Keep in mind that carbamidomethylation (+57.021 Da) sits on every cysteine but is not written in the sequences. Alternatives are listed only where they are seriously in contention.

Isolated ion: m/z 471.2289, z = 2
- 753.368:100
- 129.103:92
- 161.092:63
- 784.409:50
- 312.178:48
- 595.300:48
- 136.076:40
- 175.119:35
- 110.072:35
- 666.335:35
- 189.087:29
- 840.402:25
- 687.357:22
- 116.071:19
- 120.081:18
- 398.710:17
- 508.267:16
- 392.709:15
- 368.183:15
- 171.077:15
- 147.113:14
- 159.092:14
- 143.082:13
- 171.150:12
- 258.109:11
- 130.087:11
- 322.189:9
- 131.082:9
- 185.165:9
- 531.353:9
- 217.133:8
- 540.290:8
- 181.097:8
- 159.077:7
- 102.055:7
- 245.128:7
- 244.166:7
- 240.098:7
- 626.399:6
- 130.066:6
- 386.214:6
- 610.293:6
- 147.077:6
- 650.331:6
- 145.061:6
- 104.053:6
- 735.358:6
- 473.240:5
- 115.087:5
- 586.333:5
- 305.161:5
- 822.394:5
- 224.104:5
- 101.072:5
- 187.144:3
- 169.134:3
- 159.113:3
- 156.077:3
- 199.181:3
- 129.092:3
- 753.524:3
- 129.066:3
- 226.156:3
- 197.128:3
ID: TSSASWFR (very strong)
Mods: none
Molecular formula: C42H60N12O13
Calculated mass: 940.4403 Da
Mass error: +3.1 ppm
Bond coverage: 7 of 7
Species: Gallus gallus
Peptide ends: one end was not made by the enzyme
Peak labels: 175.119 [y1]; 322.189 [y2]; 508.267 [y3]; 595.300 [y4]; 666.335 [y5]; 753.368 [y6]; 840.402 [y7]; 189.087 [b2]; 305.161 [y2-NH3]; 735.358 [y6-H2O]; 368.183 [y6-H2O^2]; 822.394 [y7-H2O]; 171.077 [b2-H2O]; 258.109 [b3-H2O]; 161.092 [a2]; 131.082 [internal-SA-CO]; 159.077 [internal-SA]; 120.081 [immonium F]; 159.092 [immonium W]

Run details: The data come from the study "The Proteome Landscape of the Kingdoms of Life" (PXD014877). Recorded for this sample: organism: Gallus gallus; fraction: high-pH fraction 7. The proteins were cleaved with trypsin. Instrument = Q Exactive; fragmentation = HCD.